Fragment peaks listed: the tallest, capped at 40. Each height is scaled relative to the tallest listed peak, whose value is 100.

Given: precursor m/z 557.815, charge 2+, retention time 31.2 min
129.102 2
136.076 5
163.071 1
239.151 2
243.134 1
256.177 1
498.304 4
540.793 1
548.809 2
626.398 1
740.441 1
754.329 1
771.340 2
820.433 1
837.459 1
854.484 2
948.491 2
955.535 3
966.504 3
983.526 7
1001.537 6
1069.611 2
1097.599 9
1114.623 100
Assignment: VRIEKNNEL
Chance of being right: 99%
Theoretical neutral mass: 1113.6142 Da | Backbone bonds with an ion: 6 of 8 | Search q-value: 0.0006 | Source protein: Insulin receptor (INSR, P06213) | Position in protein: 144-152 | Precursor neutral mass: 1113.615 Da
Identified fragments: 256.177 b2 | 498.304 b4 | 626.398 b5 | 740.441 b6 | 854.484 b7 | 983.526 b8 | 243.134 y2-18 | 239.151 b2-17 | 837.459 b7-17 | 966.504 b8-17 | 955.535 a8 | 548.809 p-18^2+ | 1114.623 p

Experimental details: The specimen is from Homo sapiens. Sample conditions: material: primary tumor tissue (colon); clinical group: colorectal adenocarcinoma; extract: HLA class I peptides (W6/32 immunoprecipitation). Sample preparation did not include digestion with a protease. Instrument | Orbitrap Ascend.